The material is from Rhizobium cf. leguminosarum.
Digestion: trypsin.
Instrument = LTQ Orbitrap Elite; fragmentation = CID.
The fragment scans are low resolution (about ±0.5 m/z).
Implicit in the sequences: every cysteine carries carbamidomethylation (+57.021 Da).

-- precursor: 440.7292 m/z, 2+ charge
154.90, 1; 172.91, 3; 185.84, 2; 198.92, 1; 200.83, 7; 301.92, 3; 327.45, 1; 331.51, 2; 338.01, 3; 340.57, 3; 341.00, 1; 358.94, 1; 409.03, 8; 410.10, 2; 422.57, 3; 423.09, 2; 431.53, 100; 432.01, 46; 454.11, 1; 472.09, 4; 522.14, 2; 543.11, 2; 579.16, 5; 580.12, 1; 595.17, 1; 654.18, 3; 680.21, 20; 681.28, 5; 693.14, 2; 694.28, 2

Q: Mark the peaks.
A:
338.01 → y2
409.03 → y3
579.16 → y5
680.21 → y6
340.57 → y6++
200.83 → b2
301.92 → b3
472.09 → b5
543.11 → b6
172.91 → a2
431.53 → precursor-H2O++
410.10 → y3 M+1
580.12 → y5 M+1
681.28 → y6 M+1

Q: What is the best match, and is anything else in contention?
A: AETGIAYR
Confidence: very strong, 99%

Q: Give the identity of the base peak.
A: That peak, m/z 431.53, is precursor-H2O++: the whole peptide after loss of water.

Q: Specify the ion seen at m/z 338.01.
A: The peak at m/z 338.01 is the ion y2, which here means the last 2 residues (YR), charge 1+.

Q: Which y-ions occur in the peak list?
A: y2, y3, y5 and y6.

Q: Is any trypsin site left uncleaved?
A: Zero.